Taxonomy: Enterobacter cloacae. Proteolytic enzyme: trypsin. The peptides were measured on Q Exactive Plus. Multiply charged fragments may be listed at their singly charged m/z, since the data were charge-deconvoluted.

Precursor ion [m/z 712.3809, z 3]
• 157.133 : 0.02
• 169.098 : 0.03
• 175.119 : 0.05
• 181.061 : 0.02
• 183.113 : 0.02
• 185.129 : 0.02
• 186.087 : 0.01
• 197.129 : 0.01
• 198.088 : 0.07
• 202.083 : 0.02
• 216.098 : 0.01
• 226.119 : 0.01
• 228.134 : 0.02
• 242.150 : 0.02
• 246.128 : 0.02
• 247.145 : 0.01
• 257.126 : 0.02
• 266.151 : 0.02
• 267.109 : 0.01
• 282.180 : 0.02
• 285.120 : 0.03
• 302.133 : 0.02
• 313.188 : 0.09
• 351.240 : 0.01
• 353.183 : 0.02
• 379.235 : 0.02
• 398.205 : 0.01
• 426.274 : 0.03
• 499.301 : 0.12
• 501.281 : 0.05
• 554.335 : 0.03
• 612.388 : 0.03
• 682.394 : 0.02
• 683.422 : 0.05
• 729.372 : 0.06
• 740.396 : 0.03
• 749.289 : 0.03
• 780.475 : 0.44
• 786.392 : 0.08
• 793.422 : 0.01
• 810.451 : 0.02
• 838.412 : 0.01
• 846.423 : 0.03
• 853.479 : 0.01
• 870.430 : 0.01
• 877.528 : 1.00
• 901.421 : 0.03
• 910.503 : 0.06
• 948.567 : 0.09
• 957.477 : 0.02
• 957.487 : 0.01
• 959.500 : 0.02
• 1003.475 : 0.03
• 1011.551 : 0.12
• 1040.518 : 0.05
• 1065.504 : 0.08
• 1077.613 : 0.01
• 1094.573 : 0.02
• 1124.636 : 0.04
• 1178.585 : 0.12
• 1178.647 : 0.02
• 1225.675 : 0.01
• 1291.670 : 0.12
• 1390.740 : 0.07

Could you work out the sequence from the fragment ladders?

The neutral mass of the precursor (m/z 712.3809, 3+) is 2134.121 Da.

The y series goes from the C-terminus, and its starting value is water plus a proton (19.018):
y1 175.119: +156.101 = R
y? 499.301: +324.182 = an unresolved gap
y? 612.388: +113.087 = L/I
y? 683.422: +71.034 = A
y? 780.475: +97.053 = P
y? 877.528: +97.053 = P
y? 948.567: +71.039 = A
y? 1077.613: +129.046 = E
y? 1178.647: +101.034 = T
Whole peptide (MH+) minus the last y ion: 956.48 = an unresolved gap

The b-ion series, read from the N-terminus, with a start of 1.007 (one proton):
b2 185.129: +184.122 = maybe A + L/I; order not shown
b3 313.188: +128.059 = Q
b4 426.274: +113.086 = L/I
b5 554.335: +128.061 = Q
b6 682.394: +128.059 = Q
b7 810.451: +128.057 = Q
b8 957.487: +147.036 = M(+15.99)

These steps get as far as <184.122>QLQQQM[Oxidation]TEAPPAL<324.182>R, leaving the gaps open. L = Leu or Ile.

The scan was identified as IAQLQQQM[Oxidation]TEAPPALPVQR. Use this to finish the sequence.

- IA: calculated 184.121, observed 184.122
- PVQ: calculated 324.180, observed 324.182
Calculated mass 2134.120 Da; observed 2134.121 Da.

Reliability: very high
Identified fragments: {"157.133": "a2", "169.098": "internal-AP", "175.119": "y1", "185.129": "b2", "197.129": "internal-PV", "228.134": "internal-VQ", "242.150": "internal-QL", "257.126": "internal-QQ", "266.151": "internal-APP", "313.188": "b3", "379.235": "internal-PPAL", "426.274": "b4", "499.301": "y4", "554.335": "b5", "612.388": "y5", "682.394": "b6", "683.422": "y6", "780.475": "y7", "793.422": "b7-17", "810.451": "b7", "846.423": "y15-18^2", "877.528": "y8", "948.567": "y9", "957.487": "b8", "1040.518": "b9-18", "1077.613": "y10", "1178.647": "y11", "1291.670": "b12-64"}